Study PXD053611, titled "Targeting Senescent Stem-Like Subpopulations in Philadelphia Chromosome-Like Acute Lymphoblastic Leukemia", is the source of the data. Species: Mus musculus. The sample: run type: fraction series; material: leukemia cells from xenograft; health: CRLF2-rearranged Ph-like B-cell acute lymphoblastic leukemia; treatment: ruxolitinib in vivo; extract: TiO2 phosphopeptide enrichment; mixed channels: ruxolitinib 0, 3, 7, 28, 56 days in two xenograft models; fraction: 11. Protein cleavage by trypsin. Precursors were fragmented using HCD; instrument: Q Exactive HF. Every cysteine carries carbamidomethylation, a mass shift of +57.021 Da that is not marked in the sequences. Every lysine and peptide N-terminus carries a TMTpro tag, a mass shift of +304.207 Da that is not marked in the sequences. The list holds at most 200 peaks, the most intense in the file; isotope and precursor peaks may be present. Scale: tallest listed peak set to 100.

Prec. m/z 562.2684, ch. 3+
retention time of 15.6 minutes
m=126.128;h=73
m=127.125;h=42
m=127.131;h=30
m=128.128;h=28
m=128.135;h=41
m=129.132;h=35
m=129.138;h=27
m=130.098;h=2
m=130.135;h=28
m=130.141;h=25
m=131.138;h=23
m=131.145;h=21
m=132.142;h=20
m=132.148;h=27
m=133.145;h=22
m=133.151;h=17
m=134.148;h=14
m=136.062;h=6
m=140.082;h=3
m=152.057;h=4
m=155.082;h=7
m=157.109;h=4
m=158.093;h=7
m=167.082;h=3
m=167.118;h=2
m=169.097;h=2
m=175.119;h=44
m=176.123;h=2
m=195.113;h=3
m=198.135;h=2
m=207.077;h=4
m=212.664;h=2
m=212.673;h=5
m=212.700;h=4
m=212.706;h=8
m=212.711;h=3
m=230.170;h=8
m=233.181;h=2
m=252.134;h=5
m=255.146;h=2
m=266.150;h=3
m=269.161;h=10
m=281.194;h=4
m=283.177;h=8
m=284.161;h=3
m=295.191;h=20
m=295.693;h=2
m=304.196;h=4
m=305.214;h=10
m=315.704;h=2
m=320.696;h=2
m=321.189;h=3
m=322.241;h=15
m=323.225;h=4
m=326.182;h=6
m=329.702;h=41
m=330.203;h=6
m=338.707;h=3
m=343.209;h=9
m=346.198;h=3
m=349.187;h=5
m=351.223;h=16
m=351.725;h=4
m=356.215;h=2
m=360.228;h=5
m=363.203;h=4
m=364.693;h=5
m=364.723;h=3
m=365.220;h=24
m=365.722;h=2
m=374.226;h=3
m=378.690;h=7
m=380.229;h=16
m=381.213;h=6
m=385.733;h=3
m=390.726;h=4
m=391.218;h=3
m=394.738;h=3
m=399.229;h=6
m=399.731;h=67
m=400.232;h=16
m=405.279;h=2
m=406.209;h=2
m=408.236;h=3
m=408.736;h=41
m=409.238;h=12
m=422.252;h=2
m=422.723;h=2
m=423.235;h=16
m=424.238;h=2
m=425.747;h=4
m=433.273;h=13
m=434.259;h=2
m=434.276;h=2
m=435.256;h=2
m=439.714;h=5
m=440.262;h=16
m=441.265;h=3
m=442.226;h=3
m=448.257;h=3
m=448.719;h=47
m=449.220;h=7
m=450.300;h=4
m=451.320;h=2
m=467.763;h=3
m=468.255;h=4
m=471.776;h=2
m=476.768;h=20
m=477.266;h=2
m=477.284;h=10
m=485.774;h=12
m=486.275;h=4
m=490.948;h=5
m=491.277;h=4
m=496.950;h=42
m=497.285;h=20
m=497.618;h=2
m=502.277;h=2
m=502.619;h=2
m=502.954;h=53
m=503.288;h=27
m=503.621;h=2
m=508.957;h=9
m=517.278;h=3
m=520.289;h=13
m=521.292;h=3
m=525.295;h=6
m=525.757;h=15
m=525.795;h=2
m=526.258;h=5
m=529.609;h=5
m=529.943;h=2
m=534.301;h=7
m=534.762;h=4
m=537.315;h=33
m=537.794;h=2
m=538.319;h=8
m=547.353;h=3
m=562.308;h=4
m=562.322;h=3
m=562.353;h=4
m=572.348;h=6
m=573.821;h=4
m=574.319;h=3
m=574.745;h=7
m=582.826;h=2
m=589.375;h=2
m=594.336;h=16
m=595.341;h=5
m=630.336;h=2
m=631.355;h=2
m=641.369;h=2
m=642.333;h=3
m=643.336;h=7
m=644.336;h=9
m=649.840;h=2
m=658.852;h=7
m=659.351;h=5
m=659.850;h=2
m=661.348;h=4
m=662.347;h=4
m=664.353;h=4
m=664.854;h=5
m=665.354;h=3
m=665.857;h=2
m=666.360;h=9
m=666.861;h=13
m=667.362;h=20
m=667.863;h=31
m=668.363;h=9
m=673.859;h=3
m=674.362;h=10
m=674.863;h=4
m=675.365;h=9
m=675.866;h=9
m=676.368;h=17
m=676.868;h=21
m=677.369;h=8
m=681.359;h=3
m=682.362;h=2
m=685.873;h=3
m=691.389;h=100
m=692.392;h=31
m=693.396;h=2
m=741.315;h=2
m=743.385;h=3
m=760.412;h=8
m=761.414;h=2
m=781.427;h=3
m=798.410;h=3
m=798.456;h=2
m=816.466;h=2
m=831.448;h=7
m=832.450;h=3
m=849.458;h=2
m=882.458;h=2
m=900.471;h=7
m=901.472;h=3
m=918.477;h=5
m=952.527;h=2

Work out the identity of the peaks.
691.389 = y7, 126.128 = tag reporter, 448.719 = b5-H3PO4²⁺, 175.119 = y1, 127.125 = tag reporter, 329.702 = b3-H3PO4²⁺, 128.135 = tag reporter, 129.132 = tag reporter, 537.315 = y5, 692.392 = y7 isotope, 127.131 = tag reporter, 128.128 = tag reporter, 130.135 = tag reporter, 132.148 = tag reporter, 129.138 = tag reporter, 130.141 = tag reporter, 365.220 = b4-H3PO4²⁺, 131.138 = tag reporter, 133.145 = tag reporter, 131.145 = tag reporter, 132.142 = tag reporter, 295.191 = b2²⁺, 133.151 = tag reporter, 594.336 = y6, 440.262 = y4, 423.235 = y4-NH3, 525.757 = b7-H3PO4²⁺, 134.148 = tag reporter, 520.289 = y5-NH3, 433.273 = b1, 674.362 = y7-NH3, 305.214 = tag ion, 269.161 = y5²⁺, 343.209 = y3, 675.365 = y7-NH3 isotope, 760.412 = y8-H3PO4, 538.319 = y5 isotope, 378.690 = b3²⁺, 155.082 = internal PG, 831.448 = y9-H3PO4, 449.220 = b5-H3PO4²⁺ isotope, 158.093 = y1-NH3, 574.745 = b7²⁺, 330.203 = b3-H3PO4²⁺ isotope, 326.182 = y3-NH3, 572.348 = b2-NH3, 349.187 = internal PGPP, 252.134 = internal PGP, 595.341 = y6 isotope, 526.258 = b7-H3PO4²⁺ isotope, 529.609 = precursor-H3PO4³⁺, 157.109 = y1-H2O, 363.203 = internal PPPA, 346.198 = y7²⁺, 832.450 = y9-H3PO4 isotope, 195.113 = internal PP, 266.150 = internal PPA, 521.292 = y5-NH3 isotope, 517.278 = internal PGPPPA, 441.265 = y4 isotope, 589.375 = b2, 529.943 = precursor-H3PO4³⁺ isotope, 422.252 = y4-H2O, 761.414 = y8-H3PO4 isotope, 405.279 = a1, 693.396 = y7 2nd isotope, 365.722 = b4-H3PO4²⁺ isotope, 424.238 = y4-NH3 isotope, 169.097 = internal PA, 176.123 = y1 isotope, 434.276 = b1 isotope, 167.118 = internal PP-CO, 295.693 = b2²⁺ isotope

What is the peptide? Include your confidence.
QRS(ph)AS(ph)PGPPPAR
Confidence: very high
Alternatives: nothing close

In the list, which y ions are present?
y1, y3, y4, y5, y6 and y7.